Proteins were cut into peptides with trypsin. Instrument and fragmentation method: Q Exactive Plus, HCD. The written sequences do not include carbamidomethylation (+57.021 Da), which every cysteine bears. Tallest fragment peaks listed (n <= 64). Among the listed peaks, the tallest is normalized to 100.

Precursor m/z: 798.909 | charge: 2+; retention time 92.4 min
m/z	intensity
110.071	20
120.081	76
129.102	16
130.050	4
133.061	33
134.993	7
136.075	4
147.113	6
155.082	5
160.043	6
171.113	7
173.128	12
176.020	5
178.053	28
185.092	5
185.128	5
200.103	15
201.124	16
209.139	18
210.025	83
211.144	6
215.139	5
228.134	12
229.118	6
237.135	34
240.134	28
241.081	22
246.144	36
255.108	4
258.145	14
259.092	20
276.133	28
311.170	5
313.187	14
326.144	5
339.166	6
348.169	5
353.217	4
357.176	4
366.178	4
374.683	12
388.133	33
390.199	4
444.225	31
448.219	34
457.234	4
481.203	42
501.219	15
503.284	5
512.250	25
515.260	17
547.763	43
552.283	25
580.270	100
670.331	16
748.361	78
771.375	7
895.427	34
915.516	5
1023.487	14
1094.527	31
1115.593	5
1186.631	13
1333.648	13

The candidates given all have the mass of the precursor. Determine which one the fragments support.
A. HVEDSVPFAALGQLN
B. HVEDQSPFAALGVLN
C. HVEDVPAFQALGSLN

C - HVEDVPAFQALGSLN.

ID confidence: strong, 90%
Explained peaks: 133.061 y1; 246.144 y2; 390.199 y4; 503.284 y5; 237.135 b2; 366.178 b3; 481.203 b4; 580.270 b5; 748.361 b7; 374.683 b7 2+; 895.427 b8; 448.219 b8 2+; 1023.487 b9; 512.250 b9 2+; 1094.527 b10; 547.763 b10 2+; 228.134 y2-H2O; 229.118 y2-NH3; 348.169 b3-H2O; 1333.648 b13-H2O; 209.139 a2; 171.113 internal LG; 173.128 internal SL-CO; 185.128 internal AL; 200.103 internal QA; 201.124 internal SL; 240.134 internal LGS-H2O; 258.145 internal LGS; 276.133 internal FQ; 313.187 internal QAL; 444.225 internal PAFQ; 515.260 internal PAFQA; 110.071 imm H; 120.081 imm F